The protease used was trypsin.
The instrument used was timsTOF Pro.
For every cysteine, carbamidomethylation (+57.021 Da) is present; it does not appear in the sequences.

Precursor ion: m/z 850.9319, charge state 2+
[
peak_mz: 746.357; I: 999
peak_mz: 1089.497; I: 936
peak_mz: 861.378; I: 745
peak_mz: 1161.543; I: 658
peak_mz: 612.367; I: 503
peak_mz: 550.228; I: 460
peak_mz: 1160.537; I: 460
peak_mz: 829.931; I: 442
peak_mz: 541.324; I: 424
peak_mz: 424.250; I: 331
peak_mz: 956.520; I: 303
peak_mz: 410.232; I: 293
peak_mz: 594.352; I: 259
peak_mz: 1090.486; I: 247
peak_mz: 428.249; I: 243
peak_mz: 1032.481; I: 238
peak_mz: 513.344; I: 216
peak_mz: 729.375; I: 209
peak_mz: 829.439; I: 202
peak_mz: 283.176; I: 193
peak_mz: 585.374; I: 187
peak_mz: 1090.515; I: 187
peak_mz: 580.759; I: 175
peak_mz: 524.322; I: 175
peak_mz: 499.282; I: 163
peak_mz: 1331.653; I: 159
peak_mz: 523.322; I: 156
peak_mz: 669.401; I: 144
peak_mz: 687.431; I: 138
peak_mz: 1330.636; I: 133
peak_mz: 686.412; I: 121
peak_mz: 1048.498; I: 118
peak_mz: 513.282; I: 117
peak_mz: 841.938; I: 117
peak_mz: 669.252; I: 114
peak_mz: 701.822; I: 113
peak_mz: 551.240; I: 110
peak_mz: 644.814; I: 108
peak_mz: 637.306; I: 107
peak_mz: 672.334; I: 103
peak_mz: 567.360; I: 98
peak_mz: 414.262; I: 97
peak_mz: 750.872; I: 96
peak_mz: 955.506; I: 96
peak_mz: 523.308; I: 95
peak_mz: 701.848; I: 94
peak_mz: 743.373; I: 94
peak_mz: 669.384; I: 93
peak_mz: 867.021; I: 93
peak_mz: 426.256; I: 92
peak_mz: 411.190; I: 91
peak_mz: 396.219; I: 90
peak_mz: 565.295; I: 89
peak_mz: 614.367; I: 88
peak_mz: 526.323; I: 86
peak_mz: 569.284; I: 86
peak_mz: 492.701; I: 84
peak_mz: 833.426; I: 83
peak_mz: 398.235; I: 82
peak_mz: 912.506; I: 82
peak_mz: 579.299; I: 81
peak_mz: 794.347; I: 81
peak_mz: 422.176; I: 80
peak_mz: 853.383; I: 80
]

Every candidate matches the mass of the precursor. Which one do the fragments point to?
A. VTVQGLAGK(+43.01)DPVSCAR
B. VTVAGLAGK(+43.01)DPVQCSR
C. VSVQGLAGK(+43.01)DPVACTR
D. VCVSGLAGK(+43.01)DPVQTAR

B. Counting the matched b and y ions gives 4 for A, 12 for B, 0 for C and 0 for D.

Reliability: good
What each peak is: 746.357 [y6+] | 1089.497 [y9+] | 861.378 [y7+] | 1161.543 [y10+ M+1] | 612.367 [b7+] | 550.228 [y4+] | 1160.537 [y10+] | 541.324 [b6+] | 410.232 [b5-H2O+] | 594.352 [b7-H2O+] | 428.249 [b5+] | 1032.481 [y8+] | 580.759 [y10++] | 523.322 [b6-H2O+] | 1330.636 [y12+] | 841.938 [prec-H2O++] | 637.306 [y11++] | 750.872 [y14++] | 955.506 [b10+] | 669.384 [b8+] | 422.176 [y3+]